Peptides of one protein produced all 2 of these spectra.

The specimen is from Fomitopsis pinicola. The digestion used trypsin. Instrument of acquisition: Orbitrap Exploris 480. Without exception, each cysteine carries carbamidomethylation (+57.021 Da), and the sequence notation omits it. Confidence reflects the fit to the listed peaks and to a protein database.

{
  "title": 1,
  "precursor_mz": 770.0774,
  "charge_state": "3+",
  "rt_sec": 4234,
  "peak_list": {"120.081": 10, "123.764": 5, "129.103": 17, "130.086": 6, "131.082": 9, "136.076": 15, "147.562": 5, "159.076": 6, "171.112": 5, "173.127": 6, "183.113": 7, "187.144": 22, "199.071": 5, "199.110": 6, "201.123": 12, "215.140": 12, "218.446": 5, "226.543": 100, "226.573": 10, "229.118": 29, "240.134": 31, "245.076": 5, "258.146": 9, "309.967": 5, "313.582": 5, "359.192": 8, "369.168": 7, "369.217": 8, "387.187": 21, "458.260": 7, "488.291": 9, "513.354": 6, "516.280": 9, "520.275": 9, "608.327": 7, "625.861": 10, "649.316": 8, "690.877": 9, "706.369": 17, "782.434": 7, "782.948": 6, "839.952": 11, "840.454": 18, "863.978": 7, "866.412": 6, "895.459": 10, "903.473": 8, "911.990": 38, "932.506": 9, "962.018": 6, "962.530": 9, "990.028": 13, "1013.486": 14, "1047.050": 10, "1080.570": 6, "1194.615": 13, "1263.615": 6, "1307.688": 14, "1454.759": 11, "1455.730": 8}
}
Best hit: GTVEVPTGLFINGKFVEGSTQK (prob. 99%)
Marked peaks: 520.28 (y5); 649.32 (y6); 895.46 (y8); 1080.57 (y10); 1194.62 (y11); 1307.69 (y12); 1454.76 (y13); 911.99 (y17^2); 159.08 (b2); 258.15 (b3); 387.19 (b4); 129.10 (y1-H2O); 130.09 (y1-NH3); 359.19 (y3-NH3); 903.47 (y17-NH3^2); 240.13 (b3-H2O); 131.08 (a2); 516.28 (PTGLF internal); 120.08 (imm F)

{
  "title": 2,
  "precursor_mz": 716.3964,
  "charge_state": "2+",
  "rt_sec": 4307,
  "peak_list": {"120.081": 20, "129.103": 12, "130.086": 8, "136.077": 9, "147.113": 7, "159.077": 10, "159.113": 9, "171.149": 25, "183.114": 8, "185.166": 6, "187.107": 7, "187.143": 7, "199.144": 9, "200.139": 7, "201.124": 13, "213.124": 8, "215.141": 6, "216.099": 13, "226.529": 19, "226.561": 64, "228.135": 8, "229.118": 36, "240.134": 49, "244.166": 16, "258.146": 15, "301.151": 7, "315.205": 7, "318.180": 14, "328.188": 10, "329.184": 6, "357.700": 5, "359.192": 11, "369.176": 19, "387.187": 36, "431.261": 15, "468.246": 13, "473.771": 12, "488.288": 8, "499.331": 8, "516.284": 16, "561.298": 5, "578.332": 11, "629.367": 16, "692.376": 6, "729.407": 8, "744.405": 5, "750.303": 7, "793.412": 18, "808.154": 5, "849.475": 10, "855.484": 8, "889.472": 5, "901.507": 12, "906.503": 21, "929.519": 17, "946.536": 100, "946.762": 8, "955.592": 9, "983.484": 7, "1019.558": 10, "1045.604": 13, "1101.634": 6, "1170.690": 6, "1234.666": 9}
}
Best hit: GTVEVPTGLFINGK (prob. 99%)
Marked peaks: 147.11 (y1); 318.18 (y3); 431.26 (y4); 578.33 (y5); 849.48 (y8); 946.54 (y9); 473.77 (y9^2); 1045.60 (y10); 159.08 (b2); 258.15 (b3); 387.19 (b4); 129.10 (y1-H2O); 130.09 (y1-NH3); 187.11 (y2-NH3); 301.15 (y3-NH3); 561.30 (y5-NH3); 929.52 (y9-NH3); 240.13 (b3-H2O); 369.18 (b4-H2O); 468.25 (b5-H2O); 359.19 (a4); 183.11 (TV-H2O internal); 200.14 (IN-CO internal); 201.12 (TV internal); 228.14 (IN internal); 229.12 (VE internal); 328.19 (VEV internal); 488.29 (LFIN internal); 516.28 (PTGLF internal); 629.37 (PTGLFI internal); 120.08 (imm F)

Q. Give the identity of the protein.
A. Aldehyde dehydrogenase domain-containing protein (FOMPIDRAFT_1131909, S8DX43, Fomitopsis schrenkii).

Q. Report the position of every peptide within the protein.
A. GTVEVPTGLFINGK (15-28), GTVEVPTGLFINGKFVEGSTQK (15-36).

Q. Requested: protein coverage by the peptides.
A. 4% coverage, from 22 of 498 residues.